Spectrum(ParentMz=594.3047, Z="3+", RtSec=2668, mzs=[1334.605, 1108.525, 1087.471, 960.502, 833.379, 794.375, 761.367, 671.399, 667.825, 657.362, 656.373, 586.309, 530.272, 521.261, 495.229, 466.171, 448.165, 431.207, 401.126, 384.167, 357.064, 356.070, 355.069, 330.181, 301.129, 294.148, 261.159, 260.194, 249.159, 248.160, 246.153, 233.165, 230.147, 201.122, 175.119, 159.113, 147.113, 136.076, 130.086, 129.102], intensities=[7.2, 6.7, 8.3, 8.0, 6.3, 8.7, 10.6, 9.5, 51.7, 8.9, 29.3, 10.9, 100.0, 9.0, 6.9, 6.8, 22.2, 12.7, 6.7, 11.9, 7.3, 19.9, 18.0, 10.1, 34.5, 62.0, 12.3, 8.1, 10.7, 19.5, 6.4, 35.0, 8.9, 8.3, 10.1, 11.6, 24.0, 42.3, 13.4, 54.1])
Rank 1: FLSVPENSISKDTDTK 90%
Chemical formula: C77H125N19O29 | Calculated mass: 1779.8891 Da | Precursor error: +1.8 ppm | Bond coverage: 4 of 15 | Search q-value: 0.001 | Neutral mass: 1779.892 Da | Stretches of unproven order: F1-L2, S3-V4, P5-D14
Fragment annotation: 147.113 = y1 +K; 248.160 = y2 +T; 667.825 = y12++; 261.159 = b2 +FL; 129.102 = y1-H2O; 130.086 = y1-NH3; 230.147 = y2-H2O; 330.181 = b3-H2O; 233.165 = a2

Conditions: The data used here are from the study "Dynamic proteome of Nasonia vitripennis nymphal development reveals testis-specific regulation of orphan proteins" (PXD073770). The specimen is from Nasonia vitripennis. Cleaved with trypsin. Mass spectrometer: Q Exactive HF.